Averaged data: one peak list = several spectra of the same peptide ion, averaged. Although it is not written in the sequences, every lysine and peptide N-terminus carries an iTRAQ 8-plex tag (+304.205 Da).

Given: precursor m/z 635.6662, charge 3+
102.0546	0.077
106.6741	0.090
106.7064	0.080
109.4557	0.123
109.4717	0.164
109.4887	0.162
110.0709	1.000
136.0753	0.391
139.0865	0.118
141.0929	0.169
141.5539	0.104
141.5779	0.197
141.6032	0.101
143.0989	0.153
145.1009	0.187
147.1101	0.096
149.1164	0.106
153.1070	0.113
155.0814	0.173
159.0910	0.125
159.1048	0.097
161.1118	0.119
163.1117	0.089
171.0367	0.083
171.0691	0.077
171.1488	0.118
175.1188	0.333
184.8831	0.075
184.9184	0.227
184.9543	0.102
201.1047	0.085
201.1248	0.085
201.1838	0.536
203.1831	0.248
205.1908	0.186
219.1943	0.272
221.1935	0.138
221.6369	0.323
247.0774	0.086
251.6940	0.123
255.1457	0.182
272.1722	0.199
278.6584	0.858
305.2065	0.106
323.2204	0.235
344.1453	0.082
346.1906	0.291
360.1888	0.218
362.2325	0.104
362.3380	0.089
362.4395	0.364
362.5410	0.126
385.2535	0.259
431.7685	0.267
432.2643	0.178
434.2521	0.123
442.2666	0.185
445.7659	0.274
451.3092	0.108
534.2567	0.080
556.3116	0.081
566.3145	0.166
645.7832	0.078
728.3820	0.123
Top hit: HNYLVMDVEDIPR (0.99)
PTMs: only the fixed ones; Theoretical neutral mass: 1903.9769 Da; Explained intensity: 37%; Order not fixed by the main ion series: L4-D7, V8-D10
Marked peaks:
  102.0546 imm(E)
  110.0709 imm(H)
  136.0753 imm(Y)
  175.1188 y1+
  221.6369 b1++
  255.1457 y2-NH3+
  272.1722 y2+
  278.6584 b2++
  305.2065 tag ion
  344.1453 int. DVE
  360.1888 b3++
  385.2535 y3+
  442.2666 b1+
  556.3116 b2+
  728.3820 y6+

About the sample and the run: Material from Arabidopsis thaliana was analysed. Fragmentation was carried out by HCD.